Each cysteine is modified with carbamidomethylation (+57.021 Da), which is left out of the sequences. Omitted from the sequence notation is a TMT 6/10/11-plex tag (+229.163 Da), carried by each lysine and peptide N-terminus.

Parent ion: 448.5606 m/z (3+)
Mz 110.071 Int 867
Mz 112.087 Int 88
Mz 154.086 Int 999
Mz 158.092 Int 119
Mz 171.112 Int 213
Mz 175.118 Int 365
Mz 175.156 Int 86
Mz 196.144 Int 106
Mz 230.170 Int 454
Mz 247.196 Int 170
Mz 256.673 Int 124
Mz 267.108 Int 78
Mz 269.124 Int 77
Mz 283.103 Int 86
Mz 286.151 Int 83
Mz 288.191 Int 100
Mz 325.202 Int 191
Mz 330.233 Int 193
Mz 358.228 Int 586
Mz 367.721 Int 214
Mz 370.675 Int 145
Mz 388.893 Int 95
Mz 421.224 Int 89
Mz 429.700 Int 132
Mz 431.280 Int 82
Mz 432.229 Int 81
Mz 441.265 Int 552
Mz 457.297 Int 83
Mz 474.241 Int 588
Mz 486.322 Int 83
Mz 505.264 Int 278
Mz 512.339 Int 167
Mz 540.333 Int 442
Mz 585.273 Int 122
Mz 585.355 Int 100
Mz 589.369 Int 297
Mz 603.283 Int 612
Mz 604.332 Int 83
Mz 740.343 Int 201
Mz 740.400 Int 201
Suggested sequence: QM[Oxidation]VHEGNQR - 0.99
Modified residues: oxidation on M2
Molecular formula: C51[13C]4H91N18[15N]O18S
Theoretical neutral mass: 1342.6615 Da
Precursor mass error: -1.1 ppm
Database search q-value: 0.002
From protein: Nesprin-2 (Syne2, Q6ZWQ0)
Species: Mus musculus
Precursor neutral mass: 1342.660 Da
Order not shown by the fragments: G6-Q8
Fragment ions: 110.071 (imm H), 112.087 (imm R-NH3), 158.092 (y1-NH3+), 175.118 (y1+), 230.170 (whole tag), 267.108 (HE internal), 286.151 (y2-NH3+), 330.233 (a1+), 358.228 (b1+), 370.675 (y6++), 441.265 (b2-CH4SO+), 474.241 (y4+), 505.264 (b2+), 540.333 (b3-CH4SO+), 603.283 (y5+), 604.332 (b3+), 740.343 (y6+)

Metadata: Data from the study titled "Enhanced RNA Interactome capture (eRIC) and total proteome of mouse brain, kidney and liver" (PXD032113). Source organism: Mus musculus. Ex vivo enhanced RNA interactome capture (eRIC) was used to define the RNA-bound proteomes of mouse brain, kidney and liver, comparing UV-crosslinked organ cryosections with non-crosslinked controls and with the total proteome input. Conditions of this sample: strain: C57BL/6J; genotype: wild type. Digestion protease: trypsin. The mass spectrometer was Orbitrap Fusion Lumos.